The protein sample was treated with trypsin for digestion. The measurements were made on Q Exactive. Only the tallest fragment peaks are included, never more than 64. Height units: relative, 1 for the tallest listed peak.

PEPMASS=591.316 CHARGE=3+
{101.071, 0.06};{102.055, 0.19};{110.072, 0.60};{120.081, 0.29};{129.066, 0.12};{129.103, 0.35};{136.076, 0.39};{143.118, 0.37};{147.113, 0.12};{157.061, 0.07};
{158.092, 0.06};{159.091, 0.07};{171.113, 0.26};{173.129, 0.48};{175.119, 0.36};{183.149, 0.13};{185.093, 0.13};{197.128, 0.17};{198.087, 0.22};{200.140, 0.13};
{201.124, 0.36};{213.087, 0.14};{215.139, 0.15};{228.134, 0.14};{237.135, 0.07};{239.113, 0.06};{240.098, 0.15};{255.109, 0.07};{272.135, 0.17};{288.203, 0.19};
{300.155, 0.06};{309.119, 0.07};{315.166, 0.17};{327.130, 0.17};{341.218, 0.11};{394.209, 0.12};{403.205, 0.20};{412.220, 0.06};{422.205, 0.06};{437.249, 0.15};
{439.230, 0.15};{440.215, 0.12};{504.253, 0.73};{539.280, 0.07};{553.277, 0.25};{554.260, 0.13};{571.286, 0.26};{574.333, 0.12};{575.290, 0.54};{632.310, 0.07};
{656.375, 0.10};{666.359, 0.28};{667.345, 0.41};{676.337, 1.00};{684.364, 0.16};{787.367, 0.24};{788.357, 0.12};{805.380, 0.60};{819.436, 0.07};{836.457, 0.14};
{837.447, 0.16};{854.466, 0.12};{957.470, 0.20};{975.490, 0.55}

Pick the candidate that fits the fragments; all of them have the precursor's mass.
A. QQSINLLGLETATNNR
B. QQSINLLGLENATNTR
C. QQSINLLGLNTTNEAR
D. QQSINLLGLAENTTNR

QQSINLLGLETATNNR (A).

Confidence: very high, 99%
Fragment ions:
a1: 101.071
imm E: 102.055
int LG-CO: 143.118
y1-NH3: 158.092
int LG: 171.113
int SI-CO: 173.129
y1: 175.119
int IN-CO: 200.140
int SI: 201.124
int IN: 228.134
b2-H2O: 239.113
b2-NH3: 240.098
y2-NH3: 272.135
int GLE: 300.155
int SIN: 315.166
b3-NH3: 327.130
int INL: 341.218
y3: 403.205
b4-H2O: 439.230
b4-NH3: 440.215
y4: 504.253
b5-H2O: 553.277
b5-NH3: 554.260
b5: 571.286
y5: 575.290
a6: 656.375
b6-H2O: 666.359
b6-NH3: 667.345
y6: 676.337
b6: 684.364
y7-H2O: 787.367
y7-NH3: 788.357
y7: 805.380
b8-H2O: 836.457
b8-NH3: 837.447
b8: 854.466
y9-H2O: 957.470
y9: 975.490